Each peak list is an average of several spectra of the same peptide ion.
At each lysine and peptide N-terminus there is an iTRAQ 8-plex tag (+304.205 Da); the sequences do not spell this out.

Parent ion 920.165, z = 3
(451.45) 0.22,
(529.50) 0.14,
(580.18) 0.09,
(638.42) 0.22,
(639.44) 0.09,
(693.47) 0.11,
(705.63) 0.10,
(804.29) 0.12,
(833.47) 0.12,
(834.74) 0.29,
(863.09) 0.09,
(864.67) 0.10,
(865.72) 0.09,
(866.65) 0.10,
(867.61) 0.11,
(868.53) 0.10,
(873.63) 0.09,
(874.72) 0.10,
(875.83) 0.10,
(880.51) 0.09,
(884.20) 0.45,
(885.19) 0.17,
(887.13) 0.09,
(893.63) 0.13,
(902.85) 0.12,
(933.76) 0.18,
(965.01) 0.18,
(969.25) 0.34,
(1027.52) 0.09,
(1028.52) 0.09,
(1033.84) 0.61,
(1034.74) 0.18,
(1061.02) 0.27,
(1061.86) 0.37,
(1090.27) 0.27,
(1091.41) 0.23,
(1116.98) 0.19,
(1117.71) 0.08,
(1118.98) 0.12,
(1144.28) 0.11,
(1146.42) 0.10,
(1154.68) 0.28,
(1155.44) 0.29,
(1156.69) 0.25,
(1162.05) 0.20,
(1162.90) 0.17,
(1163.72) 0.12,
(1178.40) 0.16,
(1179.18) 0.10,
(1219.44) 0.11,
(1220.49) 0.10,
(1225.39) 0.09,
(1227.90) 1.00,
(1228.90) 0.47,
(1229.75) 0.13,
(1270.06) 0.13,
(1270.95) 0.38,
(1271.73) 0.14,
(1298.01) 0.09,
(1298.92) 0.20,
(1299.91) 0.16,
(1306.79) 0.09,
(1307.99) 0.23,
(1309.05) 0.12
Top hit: MSDLIYRPEEEVVAELEK (prob. 0.99)
Mods: only the fixed ones | Elemental formula: C108[13C]14H200N28[15N]2O39S | Explained intensity: 31% | Backbone bonds with an ion: 12 of 17 | From protein: WD-40 repeat-containing protein MSI4 (MSI4, O22607) | Residues whose order the peaks leave open: M1-S2, R7-E9
Peak annotations: y1 +K = 451.45; y3 +LE = 693.47; y5 +AE = 893.63; y12++ = 866.65; y16++ = 1118.98; b3 +MSD = 638.42; b5 +LI = 864.67; b6 +Y = 1027.52; b9++ +RPE = 705.63; b11++ +EE = 834.74; b12++ +V = 884.20; b13++ +V = 933.76; b14++ +A = 969.25; b15++ +E = 1033.84; b16++ +L = 1090.27; b17++ +E = 1154.68; b3 13C = 639.44

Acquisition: Taxonomy: Arabidopsis thaliana. Method used for fragmentation: CID. MS2 resolution: low (0.5 m/z tolerance).